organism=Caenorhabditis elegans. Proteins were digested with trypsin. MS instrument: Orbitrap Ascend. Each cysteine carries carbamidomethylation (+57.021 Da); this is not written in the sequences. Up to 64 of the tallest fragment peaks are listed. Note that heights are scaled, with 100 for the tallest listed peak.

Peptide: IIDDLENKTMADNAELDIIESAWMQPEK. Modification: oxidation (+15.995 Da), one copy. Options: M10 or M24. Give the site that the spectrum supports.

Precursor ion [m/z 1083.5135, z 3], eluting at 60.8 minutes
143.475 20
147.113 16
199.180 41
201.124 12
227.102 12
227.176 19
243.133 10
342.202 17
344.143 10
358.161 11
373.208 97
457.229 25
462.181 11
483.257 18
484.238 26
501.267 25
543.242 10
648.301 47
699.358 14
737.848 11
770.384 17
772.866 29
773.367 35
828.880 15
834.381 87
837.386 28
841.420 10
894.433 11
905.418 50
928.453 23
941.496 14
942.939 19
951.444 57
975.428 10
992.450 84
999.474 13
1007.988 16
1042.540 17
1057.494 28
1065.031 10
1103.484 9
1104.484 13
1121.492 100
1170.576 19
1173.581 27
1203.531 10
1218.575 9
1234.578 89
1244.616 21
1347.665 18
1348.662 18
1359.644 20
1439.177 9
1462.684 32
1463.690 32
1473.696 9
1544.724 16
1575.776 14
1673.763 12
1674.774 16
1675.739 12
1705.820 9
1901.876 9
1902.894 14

The residue carrying it is M24: IIDDLENKTMADNAELDIIESAWM[+15.9949]QPEK. The site that agrees with y6+ at 834.381, y9+ at 1121.492 and y10+ at 1234.578 is M24 and not M10.

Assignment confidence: 99%
Peak assignments: y1+ at 147.11, a2+ at 199.18, int(PE) at 227.10, b2+ at 227.18, int(LE) at 243.13, b3+ at 342.20, int(IDD) at 344.14, int(DLE) at 358.16, y3+ at 373.21, b4+ at 457.23, int(WM[+15.9949]Q) at 462.18, y4-H2O+ at 483.26, y4-NH3+ at 484.24, y4+ at 501.27, y5+ at 648.30, b6+ at 699.36, y6-CH4SO+ at 770.38, b14++ at 772.87, b14++ isotope at 773.37, b15-NH3++ at 828.88, y6+ at 834.38, b15++ at 837.39, y7-CH4SO+ at 841.42, y7+ at 905.42, y8-CH4SO+ at 928.45, b8+ at 941.50, b17++ at 951.44, y8-NH3+ at 975.43, y8+ at 992.45, b18-NH3++ at 999.47, b18++ at 1007.99, b9+ at 1042.54, y9-CH4SO+ at 1057.49, y9-H2O+ at 1103.48, y9+ at 1121.49, y10-CH4SO+ at 1170.58, b10+ at 1173.58, y21++ at 1218.58, y10+ at 1234.58, b11+ at 1244.62, y11+ at 1347.67, y11+ isotope at 1348.66, b12+ at 1359.64, y12+ at 1462.68, y12+ isotope at 1463.69, b13+ at 1473.70, b14+ at 1544.72, y13+ at 1575.78, b15+ at 1673.76, b15+ isotope at 1674.77, b17+ at 1901.88, b17+ isotope at 1902.89